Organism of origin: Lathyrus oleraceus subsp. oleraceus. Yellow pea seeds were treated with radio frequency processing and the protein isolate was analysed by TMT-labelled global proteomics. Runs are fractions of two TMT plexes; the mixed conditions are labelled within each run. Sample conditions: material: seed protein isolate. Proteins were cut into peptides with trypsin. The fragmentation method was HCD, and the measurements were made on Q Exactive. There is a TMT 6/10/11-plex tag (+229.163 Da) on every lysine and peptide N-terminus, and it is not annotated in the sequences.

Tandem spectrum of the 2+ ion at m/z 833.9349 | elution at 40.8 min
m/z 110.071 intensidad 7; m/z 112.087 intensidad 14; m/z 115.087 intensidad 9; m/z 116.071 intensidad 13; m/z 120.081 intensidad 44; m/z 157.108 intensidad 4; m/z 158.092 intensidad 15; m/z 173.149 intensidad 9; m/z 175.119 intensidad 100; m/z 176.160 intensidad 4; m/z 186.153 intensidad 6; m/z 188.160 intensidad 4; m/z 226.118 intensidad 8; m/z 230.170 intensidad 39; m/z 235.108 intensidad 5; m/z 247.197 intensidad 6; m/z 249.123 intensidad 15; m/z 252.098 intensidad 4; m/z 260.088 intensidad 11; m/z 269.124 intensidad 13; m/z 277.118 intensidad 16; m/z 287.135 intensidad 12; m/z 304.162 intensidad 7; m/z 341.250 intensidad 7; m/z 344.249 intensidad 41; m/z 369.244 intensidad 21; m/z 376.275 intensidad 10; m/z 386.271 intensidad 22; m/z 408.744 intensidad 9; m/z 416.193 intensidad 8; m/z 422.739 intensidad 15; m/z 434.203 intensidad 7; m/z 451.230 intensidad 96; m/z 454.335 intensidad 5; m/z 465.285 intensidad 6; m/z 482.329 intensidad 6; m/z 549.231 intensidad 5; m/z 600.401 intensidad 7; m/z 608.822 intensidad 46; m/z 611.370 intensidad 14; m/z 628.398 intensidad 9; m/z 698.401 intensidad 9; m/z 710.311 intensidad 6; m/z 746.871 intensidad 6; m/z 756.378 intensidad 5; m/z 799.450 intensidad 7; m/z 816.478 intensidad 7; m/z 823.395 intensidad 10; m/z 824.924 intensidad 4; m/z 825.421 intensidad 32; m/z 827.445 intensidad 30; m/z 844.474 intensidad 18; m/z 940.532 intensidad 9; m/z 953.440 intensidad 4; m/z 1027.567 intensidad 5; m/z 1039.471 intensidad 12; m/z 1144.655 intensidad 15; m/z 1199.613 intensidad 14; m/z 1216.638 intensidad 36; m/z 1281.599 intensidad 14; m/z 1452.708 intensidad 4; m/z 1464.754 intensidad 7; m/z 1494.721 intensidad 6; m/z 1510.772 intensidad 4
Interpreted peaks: 175.119 is y1; 304.162 is y2; 451.230 is y3; 710.311 is y6; 823.395 is y7; 1039.471 is y9; 1281.599 is y11; 386.271 is b1; 628.398 is b3; 844.474 is b5; 1216.638 is b9; 608.822 is b9^2; 746.871 is b11^2; 157.108 is y1-H2O; 158.092 is y1-NH3; 287.135 is y2-NH3; 434.203 is y3-NH3; 549.231 is y4-NH3; 482.329 is b2-NH3; 611.370 is b3-NH3; 698.401 is b4-NH3; 827.445 is b5-NH3; 940.532 is b6-NH3; 1027.567 is b7-NH3; 1199.613 is b9-NH3; 600.401 is a3; 816.478 is a5; 824.924 is precursor-H2O^2; 825.421 is precursor-NH3^2; 249.123 is internal FE-CO; 260.088 is internal SGD; 277.118 is internal FE; 112.087 is imm(R-NH3); 120.081 is imm(F); 230.170 is whole tag
Rank 1: RLESEISGDFER
Estimated confidence: fair, 80%
Not ruled out: RLESELSGDFER [speculative, 20%]
I/L variants: identical fragment masses.
Observed mass: 1665.855 Da